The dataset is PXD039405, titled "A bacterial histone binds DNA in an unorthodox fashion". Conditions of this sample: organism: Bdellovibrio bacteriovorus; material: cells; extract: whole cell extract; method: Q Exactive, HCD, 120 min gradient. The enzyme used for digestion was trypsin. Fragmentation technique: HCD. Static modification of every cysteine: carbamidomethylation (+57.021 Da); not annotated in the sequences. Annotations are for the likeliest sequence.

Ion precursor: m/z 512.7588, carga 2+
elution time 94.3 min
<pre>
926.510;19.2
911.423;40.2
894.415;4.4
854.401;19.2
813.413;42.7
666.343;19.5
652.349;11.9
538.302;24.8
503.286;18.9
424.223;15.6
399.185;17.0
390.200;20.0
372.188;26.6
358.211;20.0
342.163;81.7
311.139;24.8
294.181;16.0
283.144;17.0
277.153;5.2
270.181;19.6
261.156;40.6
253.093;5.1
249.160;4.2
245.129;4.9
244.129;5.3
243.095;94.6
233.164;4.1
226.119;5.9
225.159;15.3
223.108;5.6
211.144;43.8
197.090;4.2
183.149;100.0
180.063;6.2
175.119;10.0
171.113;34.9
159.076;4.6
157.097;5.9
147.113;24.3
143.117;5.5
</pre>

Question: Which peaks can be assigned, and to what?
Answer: 147.113 -> y1 | 294.181 -> y2 | 538.302 -> y4 | 652.349 -> y5 | 854.401 -> y7 | 911.423 -> y8 | 171.113 -> b2 | 277.153 -> y2-NH3 | 424.223 -> y3-NH3 | 143.117 -> a2

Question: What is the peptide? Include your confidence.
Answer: LGSDNPFFK
Certainty: 0.99

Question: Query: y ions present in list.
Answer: y1, y2, y4, y5, y7 and y8.

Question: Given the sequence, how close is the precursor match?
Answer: The deviation from the calculated m/z of 512.7585 is +0.5 ppm.

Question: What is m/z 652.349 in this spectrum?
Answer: m/z 652.349 is labelled y5, which refers to the last 5 residues (NPFFK), charge 1+.